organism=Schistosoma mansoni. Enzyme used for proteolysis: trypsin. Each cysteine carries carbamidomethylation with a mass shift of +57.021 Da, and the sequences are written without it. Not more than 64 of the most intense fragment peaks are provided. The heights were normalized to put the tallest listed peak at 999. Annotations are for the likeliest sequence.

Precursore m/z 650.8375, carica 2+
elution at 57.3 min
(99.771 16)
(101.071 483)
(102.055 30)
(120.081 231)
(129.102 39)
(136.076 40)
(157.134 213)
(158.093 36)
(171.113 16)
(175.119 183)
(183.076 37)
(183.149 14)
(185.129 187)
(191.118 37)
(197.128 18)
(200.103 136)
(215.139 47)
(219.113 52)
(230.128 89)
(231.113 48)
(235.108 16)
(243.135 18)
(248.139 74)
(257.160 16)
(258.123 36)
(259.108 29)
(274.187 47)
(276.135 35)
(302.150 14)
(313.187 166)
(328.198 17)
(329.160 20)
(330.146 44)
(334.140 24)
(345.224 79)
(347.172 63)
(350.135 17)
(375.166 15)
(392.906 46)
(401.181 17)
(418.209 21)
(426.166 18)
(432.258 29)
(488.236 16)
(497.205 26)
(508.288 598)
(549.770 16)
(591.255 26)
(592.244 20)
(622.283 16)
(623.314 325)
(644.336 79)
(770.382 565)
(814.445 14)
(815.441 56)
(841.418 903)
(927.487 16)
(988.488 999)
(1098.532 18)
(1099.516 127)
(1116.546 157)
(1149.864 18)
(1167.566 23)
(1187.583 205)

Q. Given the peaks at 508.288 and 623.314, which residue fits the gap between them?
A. The step is 115.026; aspartate (D) has residue mass 115.027 and matches it.

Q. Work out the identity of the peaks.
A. 101.071: immonium Q, 120.081: immonium F, 136.076: immonium Y, 157.134: a2+, 158.093: y1-NH3+, 171.113: internal AV, 175.119: y1+, 185.129: b2+, 191.118: internal FA-CO, 200.103: internal AQ, 219.113: internal FA, 235.108: internal YA, 248.139: internal QF-CO, 257.160: y2-NH3+, 274.187: y2+, 276.135: internal QF, 313.187: b3+, 328.198: y3-NH3+, 334.140: internal AFD, 345.224: y3+, 347.172: internal AQF, 350.135: internal DYA, 418.209: internal AQFA, 426.166: internal FDY, 497.205: internal AFDY, 508.288: y4+, 549.770: y9-H2O++, 623.314: y5+, 770.382: y6+, 841.418: y7+, 988.488: y8+, 1098.532: y9-H2O+, 1099.516: y9-NH3+, 1116.546: y9+, 1187.583: y10+

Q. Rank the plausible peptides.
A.
- IAQFAFDYAVR, 99%

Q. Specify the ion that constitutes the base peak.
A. m/z 988.488 = y8+; the last 8 residues (FAFDYAVR), charge 1+.